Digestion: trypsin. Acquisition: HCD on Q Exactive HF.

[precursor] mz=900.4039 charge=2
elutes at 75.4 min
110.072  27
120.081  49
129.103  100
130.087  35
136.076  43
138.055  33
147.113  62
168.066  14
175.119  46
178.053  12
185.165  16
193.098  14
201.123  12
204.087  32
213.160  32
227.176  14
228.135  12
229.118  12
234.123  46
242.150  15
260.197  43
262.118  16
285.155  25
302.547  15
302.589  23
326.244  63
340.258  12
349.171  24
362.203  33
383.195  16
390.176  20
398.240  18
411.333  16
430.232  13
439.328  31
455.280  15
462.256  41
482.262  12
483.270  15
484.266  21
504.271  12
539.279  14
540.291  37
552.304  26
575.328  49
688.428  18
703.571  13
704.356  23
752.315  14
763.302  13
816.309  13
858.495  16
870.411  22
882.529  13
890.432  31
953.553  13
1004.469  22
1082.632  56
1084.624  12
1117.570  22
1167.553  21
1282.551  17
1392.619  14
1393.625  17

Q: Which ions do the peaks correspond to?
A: 129.103: y1-H2O | 147.113: y1 | 120.081: imm F | 234.123: a2 | 136.076: imm Y | 130.087: y1-NH3 | 362.203: y3 | 890.432: y7 | 704.356: y6 | 1004.469: y8 | 1167.553: y9 | 390.176: b3 | 1282.551: y10 | 1393.625: y11-H2O 13C | 262.118: b2 | 1392.619: y11-H2O

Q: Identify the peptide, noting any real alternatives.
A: {"NFQQDYNWENVNTK": "99%"}